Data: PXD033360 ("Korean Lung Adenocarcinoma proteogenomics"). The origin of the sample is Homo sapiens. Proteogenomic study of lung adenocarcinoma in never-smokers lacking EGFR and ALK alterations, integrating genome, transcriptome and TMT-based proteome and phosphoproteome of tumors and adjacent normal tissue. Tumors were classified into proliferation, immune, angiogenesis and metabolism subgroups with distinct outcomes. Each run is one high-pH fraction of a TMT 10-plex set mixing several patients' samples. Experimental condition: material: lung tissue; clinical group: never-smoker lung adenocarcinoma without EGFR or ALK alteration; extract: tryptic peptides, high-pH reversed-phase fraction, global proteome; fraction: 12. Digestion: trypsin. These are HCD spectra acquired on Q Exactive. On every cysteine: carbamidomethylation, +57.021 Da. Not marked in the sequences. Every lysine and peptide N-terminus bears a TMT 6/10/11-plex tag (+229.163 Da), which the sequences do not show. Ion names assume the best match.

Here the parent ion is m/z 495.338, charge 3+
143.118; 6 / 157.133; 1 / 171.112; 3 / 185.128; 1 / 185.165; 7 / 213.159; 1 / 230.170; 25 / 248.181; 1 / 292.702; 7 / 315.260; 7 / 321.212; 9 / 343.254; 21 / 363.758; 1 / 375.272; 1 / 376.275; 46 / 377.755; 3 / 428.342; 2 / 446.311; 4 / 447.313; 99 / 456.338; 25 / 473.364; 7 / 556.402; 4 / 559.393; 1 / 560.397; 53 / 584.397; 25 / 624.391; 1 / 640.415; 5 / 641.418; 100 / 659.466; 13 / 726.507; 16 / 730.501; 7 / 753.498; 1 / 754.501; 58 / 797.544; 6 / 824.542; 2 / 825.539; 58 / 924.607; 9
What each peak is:
  376.275 y1 +K
  447.313 y2 +A
  560.397 y3 +L
  659.466 y4 +V
  730.501 y5 +A
  343.254 b1 +L
  456.338 b2 +L
  584.397 b3 +Q
  641.418 b4 +G
  754.501 b5 +L
  825.539 b6 +A
  924.607 b7 +V
  624.391 b4-NH3
  315.260 a1
  428.342 a2
  556.402 a3
  726.507 a5
  797.544 a6
  143.118 int GL-CO
  157.133 int LA-CO
  171.112 int GL
  185.128 int LA
  185.165 int VL-CO
  213.159 int VL
  230.170 whole tag
Putative peptide: LLQGLAVLAK
Reliability: firm, 99%
Chemical formula: C64[13C]8H128N14[15N]2O16; Matched intensity: 93%; Cleavages seen: 9 of 9; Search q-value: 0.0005; Measured neutral mass: 1482.992 Da; Termini: one end was not made by the enzyme